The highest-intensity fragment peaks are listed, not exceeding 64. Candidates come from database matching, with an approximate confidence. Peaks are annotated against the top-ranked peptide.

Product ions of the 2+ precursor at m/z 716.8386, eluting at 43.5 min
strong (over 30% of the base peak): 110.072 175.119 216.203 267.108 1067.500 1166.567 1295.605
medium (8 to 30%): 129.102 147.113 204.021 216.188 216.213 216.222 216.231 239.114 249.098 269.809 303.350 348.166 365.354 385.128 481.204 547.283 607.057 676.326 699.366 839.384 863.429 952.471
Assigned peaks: 110.07 (immonium H), 175.12 (y1), 239.11 (a2), 249.10 (b2-H2O), 267.11 (b2), 348.17 (b3-H2O), 481.20 (b4), 547.28 (y4), 676.33 (y5), 839.38 (y6), 952.47 (y7), 1067.50 (y8), 1166.57 (y9), 1295.61 (y10)
Peptide candidates:
1) HEVDLYEKEDR (confidence 0.99)
PTMs: none
Theoretical neutral mass: 1431.6630 Da
Error: -0.3 ppm
Intensity explained: 67%
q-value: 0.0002
Measured neutral mass: 1431.663 Da

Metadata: The sample: organism: microbial mat metagenome (Epsilon- and Gammaproteobacteria); material: filamentous microbial biofilm; setting: shallow-water marine gas vent, about 3 m depth; extract: total protein, Laemmli buffer and urea, in-gel trypsin digest; method: label-free nanoLC-MS/MS, C18, Q Exactive HF, data-dependent acquisition. Proteolysis was carried out with trypsin.